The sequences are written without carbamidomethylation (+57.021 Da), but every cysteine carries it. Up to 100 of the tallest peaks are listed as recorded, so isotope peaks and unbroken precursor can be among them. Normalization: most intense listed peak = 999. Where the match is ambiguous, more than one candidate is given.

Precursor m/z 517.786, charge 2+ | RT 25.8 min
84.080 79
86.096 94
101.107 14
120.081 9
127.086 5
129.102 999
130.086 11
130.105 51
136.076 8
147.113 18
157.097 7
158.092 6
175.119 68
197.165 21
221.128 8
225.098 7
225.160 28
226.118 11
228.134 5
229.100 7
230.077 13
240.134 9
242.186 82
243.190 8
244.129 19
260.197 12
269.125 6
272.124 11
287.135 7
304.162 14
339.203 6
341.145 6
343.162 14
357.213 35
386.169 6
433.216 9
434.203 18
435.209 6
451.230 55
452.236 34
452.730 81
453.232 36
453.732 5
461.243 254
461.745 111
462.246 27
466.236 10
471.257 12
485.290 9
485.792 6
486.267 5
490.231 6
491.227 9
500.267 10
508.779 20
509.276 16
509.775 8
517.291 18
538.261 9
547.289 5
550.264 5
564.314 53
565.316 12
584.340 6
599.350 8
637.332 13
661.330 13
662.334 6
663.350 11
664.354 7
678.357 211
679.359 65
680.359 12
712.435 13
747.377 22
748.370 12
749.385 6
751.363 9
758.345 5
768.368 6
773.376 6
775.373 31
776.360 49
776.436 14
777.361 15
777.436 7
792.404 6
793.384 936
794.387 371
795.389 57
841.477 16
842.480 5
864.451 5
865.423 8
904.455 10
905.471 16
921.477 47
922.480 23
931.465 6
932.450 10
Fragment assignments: {"175.119": "y1", "304.162": "y2", "451.230": "y3", "564.314": "y4", "678.357": "y5", "793.384": "y6", "921.477": "y7", "461.243": "y7^2", "242.186": "b2", "357.213": "b3", "471.257": "b4", "584.340": "b5", "158.092": "y1-NH3", "287.135": "y2-NH3", "433.216": "y3-H2O", "434.203": "y3-NH3", "547.289": "y4-NH3", "661.330": "y5-NH3", "775.373": "y6-H2O", "776.360": "y6-NH3", "904.455": "y7-NH3", "452.730": "y7-NH3^2", "225.160": "b2-NH3", "339.203": "b3-H2O", "508.779": "p-H2O^2", "228.134": "internal NI", "230.077": "internal N(+0.98)N", "244.129": "internal KN(+0.98)", "343.162": "internal N(+0.98)NI", "490.231": "internal N(+0.98)NIF", "84.080": "imm(K-NH3)", "86.096": "imm(L/I)", "101.107": "imm(K)", "120.081": "imm(F)", "243.190": "b2+i", "435.209": "y3-NH3+i", "452.236": "y3+i", "453.232": "y7-NH3^2+i", "453.732": "y7-NH3^2+2i", "461.745": "y7^2+i", "462.246": "y7^2+2i", "509.276": "p-H2O^2+i", "509.775": "p-H2O^2+2i", "565.316": "y4+i", "662.334": "y5-NH3+i", "679.359": "y5+i", "680.359": "y5+2i", "777.361": "y6-NH3+i", "794.387": "y6+i", "795.389": "y6+2i", "922.480": "y7+i"}
Proposed sequence: LKN(+0.98)NIFER
Match probability: 0.99
Competing matches: -
Modifications: deamidation on N3
From protein: Uncharacterized protein (CUB97_09355, A0A2M8MBF3)
Position in protein: 133-140

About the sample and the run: Sample origin: Prevotella intermedia ATCC 25611 = DSM 20706. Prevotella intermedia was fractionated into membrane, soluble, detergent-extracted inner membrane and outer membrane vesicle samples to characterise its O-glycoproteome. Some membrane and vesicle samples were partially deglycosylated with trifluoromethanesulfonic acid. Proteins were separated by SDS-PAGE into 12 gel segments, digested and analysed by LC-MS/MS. The peptides come from proteins digested with trypsin. Source instrument: Orbitrap Fusion Lumos.